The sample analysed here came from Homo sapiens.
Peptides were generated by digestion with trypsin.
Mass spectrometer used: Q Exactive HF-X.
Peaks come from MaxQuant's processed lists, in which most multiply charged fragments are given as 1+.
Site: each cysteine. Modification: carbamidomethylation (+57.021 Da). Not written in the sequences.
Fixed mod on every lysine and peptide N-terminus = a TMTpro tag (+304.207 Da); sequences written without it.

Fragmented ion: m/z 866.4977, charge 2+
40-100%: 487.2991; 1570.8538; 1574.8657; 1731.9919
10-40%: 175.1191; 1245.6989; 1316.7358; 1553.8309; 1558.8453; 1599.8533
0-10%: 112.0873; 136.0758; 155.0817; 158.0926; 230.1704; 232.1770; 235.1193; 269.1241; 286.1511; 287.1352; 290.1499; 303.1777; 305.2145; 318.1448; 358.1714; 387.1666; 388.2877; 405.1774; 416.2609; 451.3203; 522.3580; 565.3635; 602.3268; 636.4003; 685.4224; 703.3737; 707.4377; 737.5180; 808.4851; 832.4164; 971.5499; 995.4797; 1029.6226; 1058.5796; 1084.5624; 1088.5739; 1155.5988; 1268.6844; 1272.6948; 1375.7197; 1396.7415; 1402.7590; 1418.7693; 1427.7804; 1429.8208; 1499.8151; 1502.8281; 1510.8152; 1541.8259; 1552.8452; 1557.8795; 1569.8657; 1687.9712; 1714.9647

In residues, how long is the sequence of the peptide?
It contains 9 residues.

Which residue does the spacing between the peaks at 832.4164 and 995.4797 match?
A difference of 163.0633 is observed; it matches tyrosine (Y), residue mass 163.0633.

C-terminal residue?
Arginine, R.

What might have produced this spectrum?
KYETDAIQR
Reliability: confident
Other contenders: none

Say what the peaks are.
175.1191  y1
303.1777  y2
416.2609  y3
487.2991  y4
602.3268  y5
703.3737  y6
832.4164  y7
995.4797  y8
737.5180  b1
1029.6226  b3
1245.6989  b5
1316.7358  b6
1429.8208  b7
1557.8795  b8
158.0926  y1-NH3
286.1511  y2-NH3
1731.9919  prec
112.0873  Imm-R-NH3
136.0758  Imm-Y
305.2145  intact tag

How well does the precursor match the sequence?
Calc. m/z 866.4979, error -0.2 ppm.